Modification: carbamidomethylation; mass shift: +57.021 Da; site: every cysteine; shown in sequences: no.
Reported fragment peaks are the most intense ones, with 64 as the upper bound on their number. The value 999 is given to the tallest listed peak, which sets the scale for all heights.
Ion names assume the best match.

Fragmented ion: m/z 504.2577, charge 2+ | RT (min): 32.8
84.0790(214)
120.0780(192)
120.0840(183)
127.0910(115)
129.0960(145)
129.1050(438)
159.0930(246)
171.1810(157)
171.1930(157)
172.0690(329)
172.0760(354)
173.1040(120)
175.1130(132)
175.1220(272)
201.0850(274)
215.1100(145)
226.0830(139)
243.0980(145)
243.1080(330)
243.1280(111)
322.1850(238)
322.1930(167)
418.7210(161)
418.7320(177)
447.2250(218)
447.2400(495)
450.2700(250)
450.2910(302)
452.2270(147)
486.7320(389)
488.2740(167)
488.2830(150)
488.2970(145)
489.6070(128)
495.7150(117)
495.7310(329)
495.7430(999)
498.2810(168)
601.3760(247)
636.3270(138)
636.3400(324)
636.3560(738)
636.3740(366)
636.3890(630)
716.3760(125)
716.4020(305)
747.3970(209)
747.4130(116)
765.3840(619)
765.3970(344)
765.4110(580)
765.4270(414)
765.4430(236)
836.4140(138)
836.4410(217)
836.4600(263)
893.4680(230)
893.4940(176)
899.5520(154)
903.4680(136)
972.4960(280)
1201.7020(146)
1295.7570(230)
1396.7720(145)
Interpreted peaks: F immonium at 120.08; W immonium at 159.09; b2 at 172.07; y1 at 175.12; a3 at 215.11; b3-NH3 at 226.08; b3 at 243.11; y2 at 322.19; y6++ at 418.72; y7++ at 447.24; y3 at 450.29; precursor-NH3++ at 495.74; y4 at 636.36; y5-H2O at 747.40; y5 at 765.41; y6 at 836.44; y7 at 893.47
Interpretation: NGAEWKFR, 0.99
Formula: C46H66N14O12; Calculated mass: 1006.4985 Da; Share of listed intensity explained: 35%

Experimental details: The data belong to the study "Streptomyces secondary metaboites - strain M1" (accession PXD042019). Biological source: Streptomyces globisporus. A Streptomyces globisporus isolate (strain M1) from the rhizosphere of a traditional medicinal plant was characterised as a source of antimicrobial secondary metabolites. Its intracellular proteome from mycelium of a three-day broth culture was profiled by a single label-free shotgun proteomics run. Conditions of this sample: strain: M1 (rhizosphere isolate); material: mycelium (intracellular proteins); time: 3 days; extract: tryptic/Lys-C peptides of TCA-precipitated protein. Proteins were cut into peptides with trypsin. The instrument used was TripleTOF 5600.